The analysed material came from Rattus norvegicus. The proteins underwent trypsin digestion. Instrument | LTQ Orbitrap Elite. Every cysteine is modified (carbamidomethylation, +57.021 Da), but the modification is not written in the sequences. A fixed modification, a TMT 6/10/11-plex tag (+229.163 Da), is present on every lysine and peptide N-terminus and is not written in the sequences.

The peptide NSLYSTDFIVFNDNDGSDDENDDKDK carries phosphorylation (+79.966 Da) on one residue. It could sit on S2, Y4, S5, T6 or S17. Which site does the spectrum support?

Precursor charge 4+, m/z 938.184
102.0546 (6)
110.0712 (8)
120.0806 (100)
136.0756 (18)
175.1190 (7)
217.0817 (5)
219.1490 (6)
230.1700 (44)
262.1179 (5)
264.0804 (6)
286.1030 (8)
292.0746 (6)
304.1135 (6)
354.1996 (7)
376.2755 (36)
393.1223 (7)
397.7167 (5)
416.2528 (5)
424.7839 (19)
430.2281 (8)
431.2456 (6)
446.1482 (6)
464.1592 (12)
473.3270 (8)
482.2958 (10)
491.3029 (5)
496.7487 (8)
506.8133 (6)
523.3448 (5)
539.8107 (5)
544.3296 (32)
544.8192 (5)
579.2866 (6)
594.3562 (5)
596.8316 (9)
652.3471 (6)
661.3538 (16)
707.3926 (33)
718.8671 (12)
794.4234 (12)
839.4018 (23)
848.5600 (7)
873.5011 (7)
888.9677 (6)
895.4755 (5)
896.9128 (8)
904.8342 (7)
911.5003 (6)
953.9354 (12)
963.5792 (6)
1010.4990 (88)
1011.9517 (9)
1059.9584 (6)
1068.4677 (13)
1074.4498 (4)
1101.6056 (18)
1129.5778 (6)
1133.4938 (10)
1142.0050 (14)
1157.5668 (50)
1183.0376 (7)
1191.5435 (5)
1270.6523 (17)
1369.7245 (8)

A fit to b_7 at 1010.4990, b_8 at 1157.5668 and b_9 at 1270.6523 is obtained with S17 and not with T6. Compatible with b_7 at 1010.4990, b_8 at 1157.5668 and b_9 at 1270.6523: S17. Not compatible: S5. The assignment to S17 agrees with b_4 at 707.3926, b_7 at 1010.4990 and b_8 at 1157.5668, while the assignment to Y4 does not. Site = S17; peptide = NSLYSTDFIVFNDNDGS(ph)DDENDDKDK.

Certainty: 99%
Fragment ions: y_1 (376.2755), y_2 (491.3029), y_3 (848.5600), y_3^2 (424.7839), y_4 (963.5792), y_4^2 (482.2958), y_5^2 (539.8107), y_6^2 (596.8316), y_7^2 (661.3538), y_8^2 (718.8671), b_2 (431.2456), b_3 (544.3296), b_4 (707.3926), b_5 (794.4234), b_6 (895.4755), b_7 (1010.4990), b_8 (1157.5668), b_9 (1270.6523), b_10 (1369.7245), y_7-H2O^2 (652.3471), y_11-H3PO4^2 (839.4018), y_12-H3PO4^2 (896.9128), y_13-H3PO4^2 (953.9354), y_15-H3PO4^2 (1068.4677), y_16-H3PO4^2 (1142.0050), y_17-H3PO4^2 (1191.5435), a_8 (1129.5778), int(TD) (217.0817), int(FN) (262.1179), int(STD-H2O) (286.1030), int(STD) (304.1135), imm. E (102.0546), imm. F (120.0806), imm. Y (136.0756), tag ion (230.1700)